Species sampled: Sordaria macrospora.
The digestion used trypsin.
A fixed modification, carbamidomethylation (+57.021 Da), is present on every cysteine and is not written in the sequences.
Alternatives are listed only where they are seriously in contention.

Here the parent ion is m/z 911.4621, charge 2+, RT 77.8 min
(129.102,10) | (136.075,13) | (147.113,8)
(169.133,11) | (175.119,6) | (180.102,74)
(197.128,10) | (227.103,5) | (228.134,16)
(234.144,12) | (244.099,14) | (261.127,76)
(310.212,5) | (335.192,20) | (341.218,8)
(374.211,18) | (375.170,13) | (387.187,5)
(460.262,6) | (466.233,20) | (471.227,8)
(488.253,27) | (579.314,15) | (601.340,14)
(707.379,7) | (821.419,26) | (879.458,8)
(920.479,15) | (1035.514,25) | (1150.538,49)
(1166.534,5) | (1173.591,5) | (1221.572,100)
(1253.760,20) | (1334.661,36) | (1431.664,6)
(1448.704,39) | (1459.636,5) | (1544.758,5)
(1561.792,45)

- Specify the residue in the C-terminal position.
  K = lysine.

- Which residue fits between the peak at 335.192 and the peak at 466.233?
  Difference 131.041, in line with methionine (M) (residue mass 131.040).

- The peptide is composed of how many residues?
  16 residues in total.

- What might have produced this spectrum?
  {"IM[Oxidation]LNLADDVNQLMTSK": "99%"}

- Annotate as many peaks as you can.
  1221.572 is y11, 261.127 is b2, 1150.538 is y10, 1561.792 is y14, 1448.704 is y13, 1334.661 is y12, 488.253 is b4, 821.419 is y7, 1035.514 is y9, 466.233 is y4, 335.192 is y3, 374.211 is b3, 228.134 is int LN, 920.479 is y8, 579.314 is y5, 601.340 is b5, 375.170 is int M[Oxidation]LN, 234.144 is y2, 197.128 is b2-CH4SO, 129.102 is y1-H2O, 341.218 is int LNL, 879.458 is precursor-CH4SO 2+, 471.227 is b4-NH3, 147.113 is y1, 707.379 is y6, 460.262 is a4, 1431.664 is y13-NH3, 1544.758 is y14-NH3, 310.212 is b3-CH4SO

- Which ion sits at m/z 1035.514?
  Ion: y9. m/z: 1035.514. Corresponds to the last 9 residues (DVNQLMTSK), charge 1+.

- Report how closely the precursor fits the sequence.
  With a calculated m/z of 911.4579, the error comes to +4.6 ppm.

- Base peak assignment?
  The peak at m/z 1221.572 is assigned to y11, which represents the last 11 residues (ADDVNQLMTSK), charge 1+.

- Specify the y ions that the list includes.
  y1, y2, y3, y4, y5, y6, y7, y8, y9, y10, y11, y12, y13 and y14.